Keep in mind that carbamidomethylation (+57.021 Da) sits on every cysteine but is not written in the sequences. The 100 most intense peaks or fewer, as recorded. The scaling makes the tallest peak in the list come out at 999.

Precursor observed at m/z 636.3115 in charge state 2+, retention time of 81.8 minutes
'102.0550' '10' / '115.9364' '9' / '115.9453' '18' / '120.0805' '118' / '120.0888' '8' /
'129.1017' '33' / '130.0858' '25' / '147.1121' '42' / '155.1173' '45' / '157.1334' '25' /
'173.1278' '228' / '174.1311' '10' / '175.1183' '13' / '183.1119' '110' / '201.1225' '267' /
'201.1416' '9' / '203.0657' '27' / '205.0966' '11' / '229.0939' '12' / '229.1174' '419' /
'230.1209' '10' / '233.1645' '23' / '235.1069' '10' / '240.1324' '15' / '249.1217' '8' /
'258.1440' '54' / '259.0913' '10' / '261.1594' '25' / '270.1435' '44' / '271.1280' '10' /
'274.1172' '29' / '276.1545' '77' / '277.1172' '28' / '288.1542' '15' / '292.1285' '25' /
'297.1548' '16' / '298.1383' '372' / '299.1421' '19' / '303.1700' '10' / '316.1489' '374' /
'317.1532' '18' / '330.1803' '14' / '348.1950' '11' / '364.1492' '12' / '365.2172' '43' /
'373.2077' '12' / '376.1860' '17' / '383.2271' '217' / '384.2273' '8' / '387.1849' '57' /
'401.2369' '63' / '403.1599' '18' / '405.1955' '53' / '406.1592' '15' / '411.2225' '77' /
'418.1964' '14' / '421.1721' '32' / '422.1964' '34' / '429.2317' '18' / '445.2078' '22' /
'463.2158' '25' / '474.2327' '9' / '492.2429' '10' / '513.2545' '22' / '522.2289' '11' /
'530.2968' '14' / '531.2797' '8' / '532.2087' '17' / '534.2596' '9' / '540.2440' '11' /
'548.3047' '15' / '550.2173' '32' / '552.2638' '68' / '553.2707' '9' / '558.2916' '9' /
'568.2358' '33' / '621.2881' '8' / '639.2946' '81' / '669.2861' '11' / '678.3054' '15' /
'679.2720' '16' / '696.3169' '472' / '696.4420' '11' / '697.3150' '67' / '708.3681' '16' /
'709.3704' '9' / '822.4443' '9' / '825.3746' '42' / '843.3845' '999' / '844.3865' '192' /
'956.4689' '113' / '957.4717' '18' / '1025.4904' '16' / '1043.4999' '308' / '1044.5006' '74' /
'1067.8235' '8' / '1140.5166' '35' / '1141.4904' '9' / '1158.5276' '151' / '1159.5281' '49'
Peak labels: imm E (102.0550), imm F (120.0805), y1-H2O (129.1017), y1-NH3 (130.0858), y1 (147.1121), a2 (201.1225), DS internal (203.0657), FG internal (205.0966), b2 (229.1174), b2 M+1 (230.1209), IF-CO internal (233.1645), SF internal (235.1069), FE-CO internal (249.1217), y2-H2O (258.1440), EE internal (259.0913), IF internal (261.1594), FGS-H2O internal (274.1172), y2 (276.1545), FE internal (277.1172), a3 (288.1542), FGS internal (292.1285), b3-H2O (298.1383), b3-H2O M+1 (299.1421), b3 (316.1489), b3 M+1 (317.1532), SFE internal (364.1492), y3-H2O (387.1849), a4 (401.2369), y3 (405.1955), FEE internal (406.1592), b4-H2O (411.2225), GSFE internal (421.1721), y7²⁺ (422.1964), b4 (429.2317), DSIF internal (463.2158), y4 (552.2638), y4 M+1 (553.2707), b5-H2O (558.2916), y5-H2O (621.2881), y5 (639.2946), y6-H2O (678.3054), y6 (696.3169), y6 M+1 (697.3150), y7-H2O (825.3746), y7 (843.3845), y7 M+1 (844.3865), y8 (956.4689), y8 M+1 (957.4717), y9-H2O (1025.4904), y9 (1043.4999), y9 M+1 (1044.5006), y10-H2O (1140.5166), y10-NH3 (1141.4904), y10 (1158.5276), y10 M+1 (1159.5281)
Best candidate: LDSIFGSFEEK
Certainty: 99%
Calculated mass: 1270.6081 Da | Explained intensity: 81% | Backbone bonds with an ion: 10 of 10 | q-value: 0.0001 | Protein match: Large ribosomal subunit protein uL4 C-terminal domain-containing protein (AXG93_2779s1090, A0A176W4M1) | Species: Marchantia polymorpha | Observed mass: 1270.608 Da | Residues whose order the peaks leave open: none

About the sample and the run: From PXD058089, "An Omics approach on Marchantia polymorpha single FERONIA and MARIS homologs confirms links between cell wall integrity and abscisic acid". The sample was obtained from Marchantia polymorpha. Digest: trypsin. Fragmentation by HCD; spectra measured on Q Exactive Plus.